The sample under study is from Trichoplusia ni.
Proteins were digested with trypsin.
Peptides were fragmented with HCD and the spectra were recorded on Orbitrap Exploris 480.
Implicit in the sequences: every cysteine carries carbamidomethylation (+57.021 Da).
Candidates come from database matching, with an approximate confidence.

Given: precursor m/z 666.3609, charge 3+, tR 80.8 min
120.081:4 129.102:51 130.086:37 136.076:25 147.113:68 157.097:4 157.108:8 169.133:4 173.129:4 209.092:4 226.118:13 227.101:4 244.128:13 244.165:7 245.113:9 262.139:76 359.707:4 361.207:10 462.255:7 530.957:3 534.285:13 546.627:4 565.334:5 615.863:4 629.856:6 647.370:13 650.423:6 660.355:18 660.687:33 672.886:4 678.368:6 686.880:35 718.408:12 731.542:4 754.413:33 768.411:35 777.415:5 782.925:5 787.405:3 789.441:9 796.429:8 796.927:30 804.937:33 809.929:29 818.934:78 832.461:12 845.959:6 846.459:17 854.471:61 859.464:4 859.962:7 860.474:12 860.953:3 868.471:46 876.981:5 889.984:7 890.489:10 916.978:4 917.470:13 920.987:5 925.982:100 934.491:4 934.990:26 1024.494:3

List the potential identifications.
RMFVLAAALRENYTVDK
Reliability: 99%
Not ruled out: nothing close

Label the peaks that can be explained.
147.113	y1
262.139	y2
361.207	y3
462.255	y4
920.987	y16 2+
534.285	b4
647.370	b5
718.408	b6
359.707	b6 2+
789.441	b7
860.474	b8
565.334	b10 2+
629.856	b11 2+
686.880	b12 2+
768.411	b13 2+
818.934	b14 2+
868.471	b15 2+
925.982	b16 2+
129.102	y1-H2O
130.086	y1-NH3
244.128	y2-H2O
245.113	y2-NH3
846.459	y15-H2O 2+
678.368	b12-NH3 2+
809.929	b14-H2O 2+
859.464	b15-H2O 2+
859.962	b15-NH3 2+
916.978	b16-H2O 2+
917.470	b16-NH3 2+
660.355	parent-H2O 3+
660.687	parent-NH3 3+
120.081	imm F
136.076	imm Y

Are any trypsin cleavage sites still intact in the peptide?
2; cleavage was missed after R1 and R10.

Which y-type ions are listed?
y1, y2, y3, y4 and y16.

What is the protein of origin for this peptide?
Beta-galactosidase (LOC113504558, A0A7E5WQU6), residues 1500 to 1516 (shared; other genes: 1).

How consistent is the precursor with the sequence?
We calculate m/z 666.3594, so the error is +2.2 ppm.